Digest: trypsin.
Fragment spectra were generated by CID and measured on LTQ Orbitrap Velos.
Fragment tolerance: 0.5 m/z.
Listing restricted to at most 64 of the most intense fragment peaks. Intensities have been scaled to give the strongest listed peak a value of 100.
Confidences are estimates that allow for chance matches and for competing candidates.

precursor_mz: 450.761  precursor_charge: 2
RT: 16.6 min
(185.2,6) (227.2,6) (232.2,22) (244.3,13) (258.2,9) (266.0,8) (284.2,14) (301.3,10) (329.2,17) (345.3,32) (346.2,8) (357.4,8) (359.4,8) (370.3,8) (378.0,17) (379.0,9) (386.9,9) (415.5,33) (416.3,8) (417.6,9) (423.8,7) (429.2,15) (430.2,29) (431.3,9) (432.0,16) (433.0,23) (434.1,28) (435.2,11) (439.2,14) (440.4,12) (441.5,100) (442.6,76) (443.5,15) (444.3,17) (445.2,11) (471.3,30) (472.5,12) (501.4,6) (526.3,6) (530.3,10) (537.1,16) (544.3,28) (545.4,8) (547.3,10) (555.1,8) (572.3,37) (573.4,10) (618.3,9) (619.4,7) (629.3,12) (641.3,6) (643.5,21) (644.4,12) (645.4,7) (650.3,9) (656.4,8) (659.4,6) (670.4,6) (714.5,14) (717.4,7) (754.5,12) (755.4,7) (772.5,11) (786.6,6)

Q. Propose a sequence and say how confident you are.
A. AGEALSKPK (prob. 95%)

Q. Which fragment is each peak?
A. 227.2 is y2-NH3; 244.3 is y2; 258.2 is b3; 329.2 is b4; 386.9 is y7++; 415.5 is y8++; 441.5 is precursor-H2O++; 501.4 is a6; 572.3 is y5; 573.4 is y5 isotope; 643.5 is y6; 644.4 is y6 isotope; 754.5 is b8; 772.5 is y7

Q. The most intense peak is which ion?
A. That's precursor-H2O++ at m/z 441.5, in other words the whole peptide after loss of water.

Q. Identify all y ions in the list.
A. y2, y5, y6, y7 and y8.

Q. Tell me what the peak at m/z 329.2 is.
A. m/z 329.2 is identified as b4, representing the first 4 residues (AGEA), charge 1+.

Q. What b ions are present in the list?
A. b3, b4 and b8.